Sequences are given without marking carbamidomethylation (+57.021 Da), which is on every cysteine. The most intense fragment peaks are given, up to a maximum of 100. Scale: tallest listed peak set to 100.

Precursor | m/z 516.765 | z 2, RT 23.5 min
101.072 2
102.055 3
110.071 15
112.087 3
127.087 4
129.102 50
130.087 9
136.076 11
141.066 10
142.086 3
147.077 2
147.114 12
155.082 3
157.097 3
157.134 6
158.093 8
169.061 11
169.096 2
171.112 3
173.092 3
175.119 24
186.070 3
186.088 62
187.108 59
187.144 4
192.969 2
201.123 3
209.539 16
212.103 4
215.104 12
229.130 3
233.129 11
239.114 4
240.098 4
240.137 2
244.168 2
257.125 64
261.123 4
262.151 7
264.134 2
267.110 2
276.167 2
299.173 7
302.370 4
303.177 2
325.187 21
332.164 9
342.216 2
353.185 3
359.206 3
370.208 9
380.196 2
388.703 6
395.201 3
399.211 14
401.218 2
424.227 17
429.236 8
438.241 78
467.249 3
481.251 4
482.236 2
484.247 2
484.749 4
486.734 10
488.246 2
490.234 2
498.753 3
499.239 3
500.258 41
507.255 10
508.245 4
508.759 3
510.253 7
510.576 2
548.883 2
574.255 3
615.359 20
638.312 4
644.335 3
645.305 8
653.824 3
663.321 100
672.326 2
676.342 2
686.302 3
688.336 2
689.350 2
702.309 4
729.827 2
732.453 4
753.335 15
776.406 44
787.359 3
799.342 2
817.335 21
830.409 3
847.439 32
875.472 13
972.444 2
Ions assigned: 663.321 is y5, 257.125 is b3, 186.088 is b2, 776.406 is y6, 500.258 is y4, 847.439 is y7, 175.119 is y1, 424.227 is y7²⁺, 110.071 is immonium H, 399.211 is y3, 169.061 is b2-NH3, 136.076 is immonium Y, 370.208 is b4, 332.164 is y5²⁺, 158.093 is a2, 645.305 is y5-H2O, 262.151 is y2, 299.173 is internal NAL, 388.703 is y6²⁺, 481.251 is y8²⁺, 239.114 is b3-H2O, 240.098 is b3-NH3, 112.087 is immonium R-NH3, 353.185 is b4-NH3, 830.409 is y7-NH3, 229.130 is a3, 342.216 is a4, 380.196 is y6-NH3²⁺
Ranked matches:
1. ANALYTHSR: very strong
Mods: none | Chemical formula: C44H69N15O14 | Share of listed intensity explained: 49% | Cleavages seen: 8 of 8 | Source protein: Protein FAM83B (FAM83B, Q5T0W9) | Residues: 531-539 | Organism: Homo sapiens | Precursor neutral mass: 1031.515 Da

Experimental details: The specimen is from Homo sapiens. The sample: material: cultured breast cancer cells. Proteins were digested with trypsin. Tandem mass spectra were obtained by HCD.